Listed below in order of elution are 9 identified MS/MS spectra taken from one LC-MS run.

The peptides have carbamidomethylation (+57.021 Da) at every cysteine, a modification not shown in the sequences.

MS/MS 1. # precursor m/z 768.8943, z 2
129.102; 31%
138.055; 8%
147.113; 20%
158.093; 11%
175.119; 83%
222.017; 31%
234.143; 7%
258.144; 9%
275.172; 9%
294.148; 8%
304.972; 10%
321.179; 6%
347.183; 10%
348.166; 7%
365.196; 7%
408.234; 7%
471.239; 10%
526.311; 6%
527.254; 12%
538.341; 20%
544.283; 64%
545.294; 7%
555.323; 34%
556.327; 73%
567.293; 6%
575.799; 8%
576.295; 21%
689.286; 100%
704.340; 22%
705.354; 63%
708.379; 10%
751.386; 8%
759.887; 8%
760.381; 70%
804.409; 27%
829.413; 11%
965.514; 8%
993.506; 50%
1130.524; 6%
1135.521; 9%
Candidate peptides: {"RLHATEGVEPGSQR": 0.90}
Fragment assignments:
129.102; 31% unknown
138.055; 8% unknown
147.113; 20% unknown
158.093; 11% y1-NH3+
175.119; 83% y1+
222.017; 31% unknown
234.143; 7% unknown
258.144; 9% unknown
275.172; 9% unknown
294.148; 8% unknown
304.972; 10% unknown
321.179; 6% unknown
347.183; 10% unknown
348.166; 7% unknown
365.196; 7% unknown
408.234; 7% unknown
471.239; 10% unknown
526.311; 6% unknown
527.254; 12% y5-NH3+
538.341; 20% unknown
544.283; 64% y5+
545.294; 7% unknown
555.323; 34% unknown
556.327; 73% unknown
567.293; 6% unknown
575.799; 8% unknown
576.295; 21% unknown
689.286; 100% unknown
704.340; 22% unknown
705.354; 63% unknown
708.379; 10% b6+
751.386; 8% unknown
759.887; 8% p-H2O++
760.381; 70% p-NH3++
804.409; 27% unknown
829.413; 11% y8+
965.514; 8% a9+
993.506; 50% b9+
1130.524; 6% y11+
1135.521; 9% unknown

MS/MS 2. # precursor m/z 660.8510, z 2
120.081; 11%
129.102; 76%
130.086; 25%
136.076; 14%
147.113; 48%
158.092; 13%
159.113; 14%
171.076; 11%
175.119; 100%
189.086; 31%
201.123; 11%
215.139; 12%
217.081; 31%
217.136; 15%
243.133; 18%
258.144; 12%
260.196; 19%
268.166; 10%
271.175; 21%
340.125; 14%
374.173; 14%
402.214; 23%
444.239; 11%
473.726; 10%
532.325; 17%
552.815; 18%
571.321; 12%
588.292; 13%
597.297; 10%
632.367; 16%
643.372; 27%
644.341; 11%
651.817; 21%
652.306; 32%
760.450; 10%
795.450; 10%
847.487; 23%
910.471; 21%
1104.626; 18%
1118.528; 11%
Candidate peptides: {"SESGLSKGESVLK": 0.99}
Fragment assignments:
120.081; 11% unknown
129.102; 76% y1-H2O+
130.086; 25% y1-NH3+
136.076; 14% unknown
147.113; 48% y1+
158.092; 13% unknown
159.113; 14% unknown
171.076; 11% unknown
175.119; 100% unknown
189.086; 31% a2+
201.123; 11% unknown
215.139; 12% unknown
217.081; 31% b2+
217.136; 15% unknown
243.133; 18% unknown
258.144; 12% internal-SGL
260.196; 19% y2+
268.166; 10% unknown
271.175; 21% unknown
340.125; 14% unknown
374.173; 14% unknown
402.214; 23% unknown
444.239; 11% unknown
473.726; 10% unknown
532.325; 17% unknown
552.815; 18% y11++
571.321; 12% unknown
588.292; 13% unknown
597.297; 10% unknown
632.367; 16% unknown
643.372; 27% unknown
644.341; 11% unknown
651.817; 21% unknown
652.306; 32% unknown
760.450; 10% y7+
795.450; 10% unknown
847.487; 23% y8+
910.471; 21% unknown
1104.626; 18% y11+
1118.528; 11% unknown

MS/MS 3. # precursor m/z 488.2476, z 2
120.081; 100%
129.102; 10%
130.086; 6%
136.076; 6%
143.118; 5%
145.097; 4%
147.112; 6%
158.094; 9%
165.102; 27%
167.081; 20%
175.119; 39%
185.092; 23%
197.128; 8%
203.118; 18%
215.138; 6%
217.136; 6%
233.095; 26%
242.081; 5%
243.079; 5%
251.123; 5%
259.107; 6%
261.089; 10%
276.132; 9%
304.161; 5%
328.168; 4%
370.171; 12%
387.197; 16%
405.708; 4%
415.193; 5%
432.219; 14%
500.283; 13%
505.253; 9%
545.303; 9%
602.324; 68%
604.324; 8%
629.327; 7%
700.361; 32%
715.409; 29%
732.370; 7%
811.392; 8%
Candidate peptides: {"EMIGLQER": 0.99}
Fragment assignments:
120.081; 100% unknown
129.102; 10% unknown
130.086; 6% unknown
136.076; 6% unknown
143.118; 5% unknown
145.097; 4% unknown
147.112; 6% unknown
158.094; 9% y1-NH3+
165.102; 27% unknown
167.081; 20% unknown
175.119; 39% y1+
185.092; 23% unknown
197.128; 8% unknown
203.118; 18% unknown
215.138; 6% unknown
217.136; 6% unknown
233.095; 26% a2+
242.081; 5% unknown
243.079; 5% b2-H2O+
251.123; 5% unknown
259.107; 6% unknown
261.089; 10% b2+
276.132; 9% unknown
304.161; 5% y2+
328.168; 4% unknown
370.171; 12% unknown
387.197; 16% unknown
405.708; 4% unknown
415.193; 5% y3-NH3+
432.219; 14% y3+
500.283; 13% unknown
505.253; 9% unknown
545.303; 9% y4+
602.324; 68% y5+
604.324; 8% unknown
629.327; 7% unknown
700.361; 32% unknown
715.409; 29% y6+
732.370; 7% unknown
811.392; 8% unknown

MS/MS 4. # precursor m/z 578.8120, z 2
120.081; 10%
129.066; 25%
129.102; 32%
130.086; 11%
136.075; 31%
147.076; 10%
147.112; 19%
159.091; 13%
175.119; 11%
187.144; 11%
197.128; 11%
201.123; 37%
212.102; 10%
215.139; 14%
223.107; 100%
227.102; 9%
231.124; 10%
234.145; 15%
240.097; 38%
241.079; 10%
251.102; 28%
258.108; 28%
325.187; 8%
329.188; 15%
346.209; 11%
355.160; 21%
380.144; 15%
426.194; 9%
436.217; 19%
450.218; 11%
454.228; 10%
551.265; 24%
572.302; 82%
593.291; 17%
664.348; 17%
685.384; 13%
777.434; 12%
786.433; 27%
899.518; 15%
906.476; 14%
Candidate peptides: {"EQITLPEQAK": 0.99}
Fragment assignments:
120.081; 10% unknown
129.066; 25% unknown
129.102; 32% y1-H2O+
130.086; 11% y1-NH3+
136.075; 31% unknown
147.076; 10% unknown
147.112; 19% y1+
159.091; 13% unknown
175.119; 11% unknown
187.144; 11% unknown
197.128; 11% unknown
201.123; 37% y2-NH3+
212.102; 10% unknown
215.139; 14% unknown
223.107; 100% unknown
227.102; 9% unknown
231.124; 10% unknown
234.145; 15% unknown
240.097; 38% b2-H2O+
241.079; 10% b2-NH3+
251.102; 28% unknown
258.108; 28% b2+
325.187; 8% unknown
329.188; 15% unknown
346.209; 11% y3+
355.160; 21% internal-PEQ
380.144; 15% unknown
426.194; 9% internal-PEQA
436.217; 19% unknown
450.218; 11% unknown
454.228; 10% b4-H2O+
551.265; 24% unknown
572.302; 82% y5+
593.291; 17% unknown
664.348; 17% unknown
685.384; 13% y6+
777.434; 12% unknown
786.433; 27% y7+
899.518; 15% y8+
906.476; 14% unknown

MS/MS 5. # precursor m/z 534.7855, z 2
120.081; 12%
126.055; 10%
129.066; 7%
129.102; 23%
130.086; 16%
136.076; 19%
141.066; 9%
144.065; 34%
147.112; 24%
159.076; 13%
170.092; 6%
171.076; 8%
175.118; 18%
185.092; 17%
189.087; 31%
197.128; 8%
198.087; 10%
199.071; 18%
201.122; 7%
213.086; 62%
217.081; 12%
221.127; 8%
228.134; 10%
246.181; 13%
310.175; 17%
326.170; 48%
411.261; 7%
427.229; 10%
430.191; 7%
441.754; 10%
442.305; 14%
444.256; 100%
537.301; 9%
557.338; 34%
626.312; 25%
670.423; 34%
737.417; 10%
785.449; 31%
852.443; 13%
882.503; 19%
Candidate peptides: {"GEPDIIPATR": 0.99}
Fragment assignments:
120.081; 12% unknown
126.055; 10% unknown
129.066; 7% unknown
129.102; 23% unknown
130.086; 16% unknown
136.076; 19% unknown
141.066; 9% unknown
144.065; 34% unknown
147.112; 24% unknown
159.076; 13% a2+
170.092; 6% unknown
171.076; 8% unknown
175.118; 18% y1+
185.092; 17% unknown
189.087; 31% unknown
197.128; 8% unknown
198.087; 10% unknown
199.071; 18% unknown
201.122; 7% unknown
213.086; 62% unknown
217.081; 12% unknown
221.127; 8% unknown
228.134; 10% unknown
246.181; 13% unknown
310.175; 17% unknown
326.170; 48% internal-PDI
411.261; 7% unknown
427.229; 10% y4-NH3+
430.191; 7% unknown
441.754; 10% y8++
442.305; 14% unknown
444.256; 100% y4+
537.301; 9% unknown
557.338; 34% y5+
626.312; 25% unknown
670.423; 34% y6+
737.417; 10% unknown
785.449; 31% y7+
852.443; 13% unknown
882.503; 19% y8+

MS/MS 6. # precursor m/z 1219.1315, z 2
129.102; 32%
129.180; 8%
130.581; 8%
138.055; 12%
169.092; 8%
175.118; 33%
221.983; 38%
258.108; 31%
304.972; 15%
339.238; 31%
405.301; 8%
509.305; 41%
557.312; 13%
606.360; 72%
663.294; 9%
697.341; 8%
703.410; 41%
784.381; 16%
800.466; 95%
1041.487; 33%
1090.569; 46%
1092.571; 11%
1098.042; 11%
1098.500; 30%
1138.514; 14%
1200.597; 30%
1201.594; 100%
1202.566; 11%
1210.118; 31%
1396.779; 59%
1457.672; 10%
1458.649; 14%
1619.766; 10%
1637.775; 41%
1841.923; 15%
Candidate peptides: {"EQPLKSDQDPEKELPPPPPAPK": 0.90}
Fragment assignments:
129.102; 32% y1-H2O+
129.180; 8% unknown
130.581; 8% unknown
138.055; 12% unknown
169.092; 8% unknown
175.118; 33% unknown
221.983; 38% unknown
258.108; 31% b2+
304.972; 15% unknown
339.238; 31% internal-PLK
405.301; 8% unknown
509.305; 41% y5+
557.312; 13% unknown
606.360; 72% y6+
663.294; 9% unknown
697.341; 8% unknown
703.410; 41% y7+
784.381; 16% unknown
800.466; 95% y8+
1041.487; 33% b9+
1090.569; 46% y20++
1092.571; 11% unknown
1098.042; 11% unknown
1098.500; 30% unknown
1138.514; 14% unknown
1200.597; 30% unknown
1201.594; 100% unknown
1202.566; 11% unknown
1210.118; 31% p-H2O++
1396.779; 59% y13+
1457.672; 10% unknown
1458.649; 14% unknown
1619.766; 10% b14-H2O+
1637.775; 41% b14+
1841.923; 15% y17+

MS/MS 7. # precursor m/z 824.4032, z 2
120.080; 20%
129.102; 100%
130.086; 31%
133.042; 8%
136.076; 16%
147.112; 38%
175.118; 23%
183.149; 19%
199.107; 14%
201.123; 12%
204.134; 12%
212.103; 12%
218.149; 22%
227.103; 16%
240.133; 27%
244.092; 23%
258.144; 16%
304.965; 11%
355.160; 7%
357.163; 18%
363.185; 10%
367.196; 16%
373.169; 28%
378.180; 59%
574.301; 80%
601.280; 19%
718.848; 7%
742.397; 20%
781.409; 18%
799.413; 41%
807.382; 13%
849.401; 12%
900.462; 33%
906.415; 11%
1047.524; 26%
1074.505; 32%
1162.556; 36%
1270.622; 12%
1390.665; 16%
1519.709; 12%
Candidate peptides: {"KEDIDFTGPAPVCAK": 0.99}
Fragment assignments:
120.080; 20% F immonium
129.102; 100% y1-H2O+
130.086; 31% y1-NH3+
133.042; 8% C(cam) immonium
136.076; 16% unknown
147.112; 38% y1+
175.118; 23% unknown
183.149; 19% unknown
199.107; 14% unknown
201.123; 12% y2-NH3+
204.134; 12% unknown
212.103; 12% unknown
218.149; 22% y2+
227.103; 16% unknown
240.133; 27% b2-H2O+
244.092; 23% unknown
258.144; 16% b2+
304.965; 11% unknown
355.160; 7% b3-H2O+
357.163; 18% unknown
363.185; 10% y7-NH3++
367.196; 16% unknown
373.169; 28% b3+
378.180; 59% y3+
574.301; 80% y5+
601.280; 19% b5+
718.848; 7% unknown
742.397; 20% y7+
781.409; 18% unknown
799.413; 41% y8+
807.382; 13% unknown
849.401; 12% b7+
900.462; 33% y9+
906.415; 11% b8+
1047.524; 26% y10+
1074.505; 32% b10+
1162.556; 36% y11+
1270.622; 12% b12+
1390.665; 16% y13+
1519.709; 12% y14+

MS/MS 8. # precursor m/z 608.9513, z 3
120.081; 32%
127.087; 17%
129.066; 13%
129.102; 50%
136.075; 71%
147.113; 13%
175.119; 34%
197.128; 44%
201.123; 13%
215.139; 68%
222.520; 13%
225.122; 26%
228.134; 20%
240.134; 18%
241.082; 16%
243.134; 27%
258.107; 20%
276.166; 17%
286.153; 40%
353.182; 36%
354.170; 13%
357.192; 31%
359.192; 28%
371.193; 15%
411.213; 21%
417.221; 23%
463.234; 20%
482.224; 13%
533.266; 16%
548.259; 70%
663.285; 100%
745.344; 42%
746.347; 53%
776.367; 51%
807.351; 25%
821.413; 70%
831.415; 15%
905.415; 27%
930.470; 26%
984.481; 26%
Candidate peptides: {"TDKTMTELEIDMNQR": 0.99}
Fragment assignments:
120.081; 32% unknown
127.087; 17% unknown
129.066; 13% unknown
129.102; 50% unknown
136.075; 71% unknown
147.113; 13% unknown
175.119; 34% y1+
197.128; 44% unknown
201.123; 13% unknown
215.139; 68% unknown
222.520; 13% unknown
225.122; 26% unknown
228.134; 20% unknown
240.134; 18% unknown
241.082; 16% unknown
243.134; 27% unknown
258.107; 20% unknown
276.166; 17% unknown
286.153; 40% y2-NH3+
353.182; 36% unknown
354.170; 13% unknown
357.192; 31% unknown
359.192; 28% unknown
371.193; 15% unknown
411.213; 21% unknown
417.221; 23% y3+
463.234; 20% unknown
482.224; 13% unknown
533.266; 16% unknown
548.259; 70% y4+
663.285; 100% y5+
745.344; 42% unknown
746.347; 53% unknown
776.367; 51% y6+
807.351; 25% b7+
821.413; 70% unknown
831.415; 15% unknown
905.415; 27% y7+
930.470; 26% unknown
984.481; 26% unknown
Likely interfering peptide: ELQELVQYPVEHPDK, 3+, precursor 608.64. Ions: y1+ 147.113, b2+ 243.134, y3+ 359.192, b3+ 371.193, y7+ 821.413, y8+ 984.481

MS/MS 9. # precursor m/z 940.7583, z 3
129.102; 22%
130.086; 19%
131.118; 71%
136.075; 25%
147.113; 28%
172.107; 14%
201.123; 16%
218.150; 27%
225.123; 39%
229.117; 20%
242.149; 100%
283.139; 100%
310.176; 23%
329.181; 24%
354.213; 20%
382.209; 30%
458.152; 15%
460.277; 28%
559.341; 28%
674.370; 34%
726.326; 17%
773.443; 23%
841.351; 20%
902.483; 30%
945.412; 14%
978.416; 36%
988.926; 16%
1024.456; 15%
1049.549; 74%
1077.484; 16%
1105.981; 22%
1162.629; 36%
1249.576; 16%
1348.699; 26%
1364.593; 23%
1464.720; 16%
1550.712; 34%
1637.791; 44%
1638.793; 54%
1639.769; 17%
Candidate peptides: {"LDPGQVYASGPNAWDTAVHDASEEYK": 0.99}
Fragment assignments:
129.102; 22% y1-H2O+
130.086; 19% y1-NH3+
131.118; 71% unknown
136.075; 25% Y immonium
147.113; 28% y1+
172.107; 14% unknown
201.123; 16% a2+
218.150; 27% unknown
225.123; 39% unknown
229.117; 20% b2+
242.149; 100% unknown
283.139; 100% internal-PGQ
310.176; 23% y2+
329.181; 24% unknown
354.213; 20% unknown
382.209; 30% internal-PGQV
458.152; 15% unknown
460.277; 28% unknown
559.341; 28% unknown
674.370; 34% unknown
726.326; 17% y6+
773.443; 23% unknown
841.351; 20% y7+
902.483; 30% unknown
945.412; 14% y17++
978.416; 36% y8+
988.926; 16% y18++
1024.456; 15% y19++
1049.549; 74% unknown
1077.484; 16% y9+
1105.981; 22% y20++
1162.629; 36% unknown
1249.576; 16% y11+
1348.699; 26% unknown
1364.593; 23% y12+
1464.720; 16% unknown
1550.712; 34% unknown
1637.791; 44% unknown
1638.793; 54% unknown
1639.769; 17% unknown
Likely interfering peptide: LQSSDGEIFEVDVEIAK, 2+, precursor 939.97. Ions: y2+ 218.150, b2+ 242.149, b3+ 329.181, y4+ 460.277, y5+ 559.341, y6+ 674.370, y7+ 773.443, y8+ 902.483, y9+ 1049.549, y10+ 1162.629, y12+ 1348.699, y15+ 1637.791

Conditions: The sample derives from Mus musculus. The sample: material: male germ cells; time: round spermatids; fraction: fraction 1. The sample was digested using trypsin. The measurements used Q Exactive HF as the mass spectrometer and HCD for fragmentation.